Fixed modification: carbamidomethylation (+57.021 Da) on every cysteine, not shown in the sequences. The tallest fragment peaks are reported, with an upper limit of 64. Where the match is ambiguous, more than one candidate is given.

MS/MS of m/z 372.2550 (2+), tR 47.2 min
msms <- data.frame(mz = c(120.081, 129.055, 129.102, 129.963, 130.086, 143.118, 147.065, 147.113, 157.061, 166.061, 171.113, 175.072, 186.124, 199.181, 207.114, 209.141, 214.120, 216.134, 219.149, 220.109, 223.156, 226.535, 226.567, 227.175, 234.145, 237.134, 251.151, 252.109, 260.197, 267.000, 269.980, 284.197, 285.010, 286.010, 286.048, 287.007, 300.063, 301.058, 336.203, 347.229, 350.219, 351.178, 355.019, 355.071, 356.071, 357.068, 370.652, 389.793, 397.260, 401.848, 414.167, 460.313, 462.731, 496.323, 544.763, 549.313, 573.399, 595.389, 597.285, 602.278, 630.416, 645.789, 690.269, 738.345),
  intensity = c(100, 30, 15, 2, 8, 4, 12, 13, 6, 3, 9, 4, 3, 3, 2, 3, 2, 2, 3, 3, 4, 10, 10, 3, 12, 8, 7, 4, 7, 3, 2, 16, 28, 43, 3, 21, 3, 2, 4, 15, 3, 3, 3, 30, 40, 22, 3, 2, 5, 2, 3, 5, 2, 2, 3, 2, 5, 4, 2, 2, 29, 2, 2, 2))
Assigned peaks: 147.113: y1 +K, 234.145: y2 +S, 347.229: y3 +L, 460.313: y4 +I, 573.399: y5 +L, 630.416: y6 +G, 171.113: b2 +IG, 284.197: b3 +L, 129.102: y1-H2O, 130.086: y1-NH3, 216.134: y2-H2O, 143.118: a2
Likeliest peptide: IGLILSK
Chance of being right: 99%
Lower-ranked matches: n/a
Modifications: none
Elemental formula: C35H66N8O9
Calculated monoisotopic mass: 742.4953 Da
Intensity explained: 22%
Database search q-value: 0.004

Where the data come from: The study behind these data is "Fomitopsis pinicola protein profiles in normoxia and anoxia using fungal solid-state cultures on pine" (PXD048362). Species sampled: Fomitopsis pinicola. Cleaved with trypsin. Run on Orbitrap Exploris 480.